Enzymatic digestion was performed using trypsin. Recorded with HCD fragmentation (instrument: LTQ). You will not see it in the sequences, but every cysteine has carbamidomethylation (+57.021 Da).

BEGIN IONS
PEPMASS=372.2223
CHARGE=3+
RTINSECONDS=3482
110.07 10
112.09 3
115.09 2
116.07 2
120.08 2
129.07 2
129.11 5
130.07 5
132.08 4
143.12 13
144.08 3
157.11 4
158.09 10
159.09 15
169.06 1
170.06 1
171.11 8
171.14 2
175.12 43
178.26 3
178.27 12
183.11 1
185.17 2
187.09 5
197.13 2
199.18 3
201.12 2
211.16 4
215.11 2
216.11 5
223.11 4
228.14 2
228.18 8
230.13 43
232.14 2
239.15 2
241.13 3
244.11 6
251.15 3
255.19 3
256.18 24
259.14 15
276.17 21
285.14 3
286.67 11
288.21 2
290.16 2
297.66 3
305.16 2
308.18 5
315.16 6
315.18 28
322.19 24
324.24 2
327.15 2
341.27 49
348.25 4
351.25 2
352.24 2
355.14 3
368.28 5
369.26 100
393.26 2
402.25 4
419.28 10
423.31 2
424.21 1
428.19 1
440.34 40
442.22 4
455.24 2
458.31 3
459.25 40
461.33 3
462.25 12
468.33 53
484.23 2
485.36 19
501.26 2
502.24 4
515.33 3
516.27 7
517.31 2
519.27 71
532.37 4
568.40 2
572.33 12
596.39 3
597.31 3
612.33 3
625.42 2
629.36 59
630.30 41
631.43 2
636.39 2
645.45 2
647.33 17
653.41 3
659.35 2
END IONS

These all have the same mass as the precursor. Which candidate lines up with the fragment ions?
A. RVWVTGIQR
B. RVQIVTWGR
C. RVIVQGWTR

RVIVQGWTR, candidate C. b and y ions that find a matching peak: 2 for A, 5 for B and 10 for C.

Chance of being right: 0.99
Peak labels:
175.12 → y1
276.17 → y2
462.25 → y3
519.27 → y4
647.33 → y5
256.18 → b2
369.26 → b3
468.33 → b4
596.39 → b5
653.41 → b6
157.11 → y1-18
158.09 → y1-17
259.14 → y2-17
223.11 → y3-17(2+)
501.26 → y4-18
502.24 → y4-17
630.30 → y5-17
315.16 → y5-18(2+)
239.15 → b2-17
351.25 → b3-18
352.24 → b3-17
636.39 → b6-17
228.18 → a2
341.27 → a3
440.34 → a4
568.40 → a5
625.42 → a6
216.11 → GW-28 internal
228.14 → VQ internal
244.11 → GW internal
112.09 → imm. R-17
159.09 → imm. W